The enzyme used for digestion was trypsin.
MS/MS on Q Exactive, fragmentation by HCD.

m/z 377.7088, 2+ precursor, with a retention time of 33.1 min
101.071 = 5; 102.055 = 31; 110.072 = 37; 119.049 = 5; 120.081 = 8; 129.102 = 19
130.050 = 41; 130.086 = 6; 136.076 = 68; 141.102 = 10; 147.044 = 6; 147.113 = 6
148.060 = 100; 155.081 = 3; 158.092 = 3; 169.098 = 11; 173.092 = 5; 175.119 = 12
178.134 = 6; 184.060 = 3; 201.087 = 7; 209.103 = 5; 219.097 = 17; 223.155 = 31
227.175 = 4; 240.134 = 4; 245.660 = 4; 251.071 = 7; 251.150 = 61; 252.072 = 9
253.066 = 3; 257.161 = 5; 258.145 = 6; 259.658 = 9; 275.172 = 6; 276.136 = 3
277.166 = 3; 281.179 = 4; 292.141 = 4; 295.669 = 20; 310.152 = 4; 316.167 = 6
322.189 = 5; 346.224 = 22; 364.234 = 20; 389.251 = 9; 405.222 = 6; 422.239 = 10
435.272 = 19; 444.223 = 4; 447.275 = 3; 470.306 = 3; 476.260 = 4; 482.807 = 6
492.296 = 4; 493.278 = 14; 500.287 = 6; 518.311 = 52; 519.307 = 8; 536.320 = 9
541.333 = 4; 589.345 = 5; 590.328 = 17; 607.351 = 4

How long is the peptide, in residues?
Its length is 7 residues.

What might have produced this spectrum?
HLLATAE, 0.99

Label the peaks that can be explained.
{"y1": 148.060, "y2": 219.097, "b2": 251.150, "b3": 364.234, "b4": 435.272, "b5": 536.320, "b6": 607.351, "y1-H2O": 130.050, "y2-H2O": 201.087, "b3-H2O": 346.224, "b5-H2O": 518.311, "b5-H2O(2+)": 259.658, "b6-H2O": 589.345, "a2": 223.155, "internal AT-H2O": 155.081, "internal AT": 173.092, "internal LL": 227.175, "E immonium": 102.055, "H immonium": 110.072}

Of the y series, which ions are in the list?
y1 and y2.

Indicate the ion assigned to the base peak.
The peak at m/z 148.060 belongs to y1, i.e. the last residue (E), charge 1+.

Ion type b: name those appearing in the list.
b2, b3, b4, b5 and b6.